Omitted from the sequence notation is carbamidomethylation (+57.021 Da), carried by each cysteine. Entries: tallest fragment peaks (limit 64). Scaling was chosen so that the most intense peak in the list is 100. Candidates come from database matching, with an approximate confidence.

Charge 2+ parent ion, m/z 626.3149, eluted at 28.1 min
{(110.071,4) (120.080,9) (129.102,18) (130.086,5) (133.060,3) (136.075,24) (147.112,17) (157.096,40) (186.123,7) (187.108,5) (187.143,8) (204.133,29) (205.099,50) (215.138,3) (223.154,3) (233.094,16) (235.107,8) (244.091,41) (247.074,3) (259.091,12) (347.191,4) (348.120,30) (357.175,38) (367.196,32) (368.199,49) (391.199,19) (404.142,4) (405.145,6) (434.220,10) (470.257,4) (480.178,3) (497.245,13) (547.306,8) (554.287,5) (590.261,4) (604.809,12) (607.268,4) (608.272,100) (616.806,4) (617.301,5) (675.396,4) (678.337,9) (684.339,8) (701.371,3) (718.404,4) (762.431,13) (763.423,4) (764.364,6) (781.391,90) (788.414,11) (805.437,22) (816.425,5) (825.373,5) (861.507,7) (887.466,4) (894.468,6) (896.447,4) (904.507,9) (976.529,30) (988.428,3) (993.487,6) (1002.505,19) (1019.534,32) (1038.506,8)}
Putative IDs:
1. TMDVSK(+43.01)LSAEK (0.90)
Modified residues: carbamylation on K6; Elemental formula: C51H90N14O20S; Calculated mass: 1250.6177 Da; Mass error: -1.9 ppm; Explained intensity: 26%; Bonds covered: 8 of 10; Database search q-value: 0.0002; Protein: Proteasome subunit alpha type-4 (PSMA4, P25789); Location: 200-210; Organism: Homo sapiens; Precursor neutral mass: 1250.615 Da; Order not shown by the fragments: T1-M2, A9-E10
Fragment annotation:
{(110.071,4) [?] (120.080,9) [?] (129.102,18) [y1-H2O] (130.086,5) [y1-NH3] (133.060,3) [?] (136.075,24) [?] (147.112,17) [y1] (157.096,40) [?] (186.123,7) [?] (187.108,5) [?] (187.143,8) [?] (204.133,29) [?] (205.099,50) [a2] (215.138,3) [?] (223.154,3) [?] (233.094,16) [b2] (235.107,8) [?] (244.091,41) [?] (247.074,3) [?] (259.091,12) [?] (347.191,4) [y3] (348.120,30) [b3] (357.175,38) [?] (367.196,32) [?] (368.199,49) [?] (391.199,19) [?] (404.142,4) [?] (405.145,6) [?] (434.220,10) [y4] (470.257,4) [?] (480.178,3) [?] (497.245,13) [?] (547.306,8) [y5] (554.287,5) [?] (590.261,4) [?] (604.809,12) [?] (607.268,4) [?] (608.272,100) [?] (616.806,4) [?] (617.301,5) [?] (675.396,4) [?] (678.337,9) [?] (684.339,8) [?] (701.371,3) [?] (718.404,4) [y6] (762.431,13) [?] (763.423,4) [?] (764.364,6) [?] (781.391,90) [?] (788.414,11) [y7-NH3] (805.437,22) [y7] (816.425,5) [?] (825.373,5) [?] (861.507,7) [?] (887.466,4) [?] (894.468,6) [?] (896.447,4) [?] (904.507,9) [y8] (976.529,30) [?] (988.428,3) [?] (993.487,6) [?] (1002.505,19) [y9-NH3] (1019.534,32) [y9] (1038.506,8) [?]}

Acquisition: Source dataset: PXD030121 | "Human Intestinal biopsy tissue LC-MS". The origin of the sample is Homo sapiens. Recorded for this sample: material: colon biopsy tissue; clinical group: severe ulcerative colitis; treatment: none (no infliximab history). Proteolysis: trypsin. These are HCD spectra acquired on Orbitrap Exploris 480.